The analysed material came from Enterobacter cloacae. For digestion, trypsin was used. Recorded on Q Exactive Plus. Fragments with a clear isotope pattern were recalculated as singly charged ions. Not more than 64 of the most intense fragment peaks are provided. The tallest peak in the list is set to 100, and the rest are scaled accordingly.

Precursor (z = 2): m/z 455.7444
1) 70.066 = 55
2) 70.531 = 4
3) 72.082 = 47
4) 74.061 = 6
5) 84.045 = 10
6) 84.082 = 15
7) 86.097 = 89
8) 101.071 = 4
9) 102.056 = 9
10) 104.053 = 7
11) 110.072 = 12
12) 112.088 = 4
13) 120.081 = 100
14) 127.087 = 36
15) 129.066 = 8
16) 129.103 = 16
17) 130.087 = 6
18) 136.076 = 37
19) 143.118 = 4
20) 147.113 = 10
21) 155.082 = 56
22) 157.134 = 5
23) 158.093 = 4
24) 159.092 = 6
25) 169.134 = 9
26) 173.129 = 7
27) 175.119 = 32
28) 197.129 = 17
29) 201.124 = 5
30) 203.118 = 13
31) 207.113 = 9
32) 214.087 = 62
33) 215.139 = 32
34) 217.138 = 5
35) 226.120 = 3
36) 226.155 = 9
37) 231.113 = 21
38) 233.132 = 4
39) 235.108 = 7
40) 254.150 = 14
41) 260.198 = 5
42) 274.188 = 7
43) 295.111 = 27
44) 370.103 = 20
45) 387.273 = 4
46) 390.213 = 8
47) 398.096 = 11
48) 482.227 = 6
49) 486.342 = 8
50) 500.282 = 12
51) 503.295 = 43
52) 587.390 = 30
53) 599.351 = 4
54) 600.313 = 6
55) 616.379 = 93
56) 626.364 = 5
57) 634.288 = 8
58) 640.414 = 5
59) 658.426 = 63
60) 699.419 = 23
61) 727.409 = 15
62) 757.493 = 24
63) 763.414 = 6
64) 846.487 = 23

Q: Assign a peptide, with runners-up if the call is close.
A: FM(+15.99)IINTR
ID confidence: secure, 99%
Lower-ranked matches: none

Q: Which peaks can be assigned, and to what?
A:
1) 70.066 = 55 ?
2) 70.531 = 4 ?
3) 72.082 = 47 ?
4) 74.061 = 6 imm. T
5) 84.045 = 10 ?
6) 84.082 = 15 ?
7) 86.097 = 89 imm. L/I
8) 101.071 = 4 ?
9) 102.056 = 9 ?
10) 104.053 = 7 imm. M
11) 110.072 = 12 ?
12) 112.088 = 4 imm. R-NH3
13) 120.081 = 100 imm. F
14) 127.087 = 36 ?
15) 129.066 = 8 ?
16) 129.103 = 16 ?
17) 130.087 = 6 ?
18) 136.076 = 37 ?
19) 143.118 = 4 ?
20) 147.113 = 10 ?
21) 155.082 = 56 ?
22) 157.134 = 5 ?
23) 158.093 = 4 y1-NH3
24) 159.092 = 6 ?
25) 169.134 = 9 ?
26) 173.129 = 7 ?
27) 175.119 = 32 y1
28) 197.129 = 17 ?
29) 201.124 = 5 ?
30) 203.118 = 13 ?
31) 207.113 = 9 ?
32) 214.087 = 62 ?
33) 215.139 = 32 ?
34) 217.138 = 5 ?
35) 226.120 = 3 ?
36) 226.155 = 9 ?
37) 231.113 = 21 b2-CH4SO
38) 233.132 = 4 ?
39) 235.108 = 7 ?
40) 254.150 = 14 ?
41) 260.198 = 5 ?
42) 274.188 = 7 ?
43) 295.111 = 27 b2
44) 370.103 = 20 ?
45) 387.273 = 4 ?
46) 390.213 = 8 y3
47) 398.096 = 11 ?
48) 482.227 = 6 ?
49) 486.342 = 8 ?
50) 500.282 = 12 ?
51) 503.295 = 43 y4
52) 587.390 = 30 ?
53) 599.351 = 4 y5-NH3
54) 600.313 = 6 ?
55) 616.379 = 93 y5
56) 626.364 = 5 ?
57) 634.288 = 8 ?
58) 640.414 = 5 ?
59) 658.426 = 63 ?
60) 699.419 = 23 y6-CH4SO
61) 727.409 = 15 ?
62) 757.493 = 24 ?
63) 763.414 = 6 y6
64) 846.487 = 23 ?

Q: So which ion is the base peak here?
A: The signal at m/z 120.081 corresponds to imm. F, namely the immonium ion of phenylalanine.

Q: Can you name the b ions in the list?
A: b2.

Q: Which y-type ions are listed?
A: y1, y3, y4, y5 and y6.